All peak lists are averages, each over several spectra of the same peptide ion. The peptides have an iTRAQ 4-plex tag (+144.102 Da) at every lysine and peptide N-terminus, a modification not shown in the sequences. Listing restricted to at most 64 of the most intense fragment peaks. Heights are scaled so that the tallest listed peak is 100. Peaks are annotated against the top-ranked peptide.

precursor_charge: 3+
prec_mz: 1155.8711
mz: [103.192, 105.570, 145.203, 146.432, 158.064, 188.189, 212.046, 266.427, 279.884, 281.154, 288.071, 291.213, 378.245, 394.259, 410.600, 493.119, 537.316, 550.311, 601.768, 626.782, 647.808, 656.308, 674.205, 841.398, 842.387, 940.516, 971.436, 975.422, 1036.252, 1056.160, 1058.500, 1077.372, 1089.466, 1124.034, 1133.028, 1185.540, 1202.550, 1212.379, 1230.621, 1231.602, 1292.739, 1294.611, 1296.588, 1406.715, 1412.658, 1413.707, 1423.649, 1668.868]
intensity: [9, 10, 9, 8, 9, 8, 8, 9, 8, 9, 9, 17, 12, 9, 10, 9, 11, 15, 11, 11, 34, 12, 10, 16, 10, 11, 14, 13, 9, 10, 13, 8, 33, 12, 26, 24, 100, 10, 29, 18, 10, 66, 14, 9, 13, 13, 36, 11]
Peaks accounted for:
ion	m/z
y1 +K	291.213
y3 +QM	550.311
y9	1294.611
y9++	647.808
y10 +E	1423.649
b8	975.422
b9 +N	1089.466
b10 +L	1202.550
y9-CH4SO	1230.621
Rank 1: TNANDNSNNLPIDNSSNIEPEEM(+15.99)EIQMK [fairly high]
Modifications: oxidation on M23
Chemical formula: C135[13C]6H229N39[15N]2O56S2
Matched intensity: 44%

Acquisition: The biological source of the sample is Plasmodium falciparum. For these spectra the fragmentation method was HCD.